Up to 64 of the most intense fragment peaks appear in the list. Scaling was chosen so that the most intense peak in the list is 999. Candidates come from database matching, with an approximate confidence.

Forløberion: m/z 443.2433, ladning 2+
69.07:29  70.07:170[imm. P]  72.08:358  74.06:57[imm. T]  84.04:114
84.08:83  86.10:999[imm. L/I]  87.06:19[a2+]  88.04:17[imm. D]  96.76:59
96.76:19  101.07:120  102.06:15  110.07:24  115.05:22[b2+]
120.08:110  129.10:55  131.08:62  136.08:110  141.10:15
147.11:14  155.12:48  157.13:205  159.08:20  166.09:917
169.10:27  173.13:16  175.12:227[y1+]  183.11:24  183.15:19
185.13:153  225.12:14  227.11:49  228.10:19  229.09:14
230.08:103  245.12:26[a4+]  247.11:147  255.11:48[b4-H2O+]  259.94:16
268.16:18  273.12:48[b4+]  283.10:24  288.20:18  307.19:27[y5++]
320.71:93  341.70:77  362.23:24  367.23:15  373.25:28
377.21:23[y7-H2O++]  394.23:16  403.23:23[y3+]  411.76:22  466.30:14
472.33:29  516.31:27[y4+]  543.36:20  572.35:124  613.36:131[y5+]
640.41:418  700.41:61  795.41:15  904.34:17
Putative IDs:
* GGGTPLLDR - 98%
Bond coverage: 5 of 8
Protein match: long-chain-fatty-acid--CoA ligase (TRIADDRAFT_36885, B3RIX4)
Protein positions: 413-421
Measured neutral mass: 884.472 Da
Order taken from the database: G3-T4, L7-D8
Apparently also in the isolation window: VM(ox)PAVVVR (2+, m/z 443.76): b2+ 247.11, y3+ 373.25, y4+ 472.33, y5+ 543.36, y6+ 640.41

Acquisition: The origin of the sample is Trichoplax sp. H2. Sample conditions: material: whole animals. Proteolysis was carried out with trypsin. Setup: Q Exactive, HCD.